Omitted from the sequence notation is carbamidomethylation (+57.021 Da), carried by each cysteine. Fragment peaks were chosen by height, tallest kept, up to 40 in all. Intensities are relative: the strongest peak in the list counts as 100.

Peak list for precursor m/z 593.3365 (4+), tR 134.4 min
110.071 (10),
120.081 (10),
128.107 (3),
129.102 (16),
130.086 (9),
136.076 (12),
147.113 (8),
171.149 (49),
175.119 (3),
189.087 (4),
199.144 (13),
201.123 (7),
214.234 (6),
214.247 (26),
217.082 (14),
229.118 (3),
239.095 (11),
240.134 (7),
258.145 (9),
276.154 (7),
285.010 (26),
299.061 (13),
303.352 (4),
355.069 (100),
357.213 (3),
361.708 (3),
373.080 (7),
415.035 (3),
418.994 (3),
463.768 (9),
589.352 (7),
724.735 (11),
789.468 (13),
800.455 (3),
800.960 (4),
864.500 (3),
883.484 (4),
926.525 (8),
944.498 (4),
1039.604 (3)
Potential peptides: none found

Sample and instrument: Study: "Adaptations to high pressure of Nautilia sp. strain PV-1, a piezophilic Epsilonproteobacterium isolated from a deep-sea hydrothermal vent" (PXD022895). Derived from Nautilia sp. PV-1. Experimental condition: strain: PV-1; material: cells; genome: NZ_CP026530. The protein sample was treated with trypsin for digestion. Instrument | Q Exactive HF.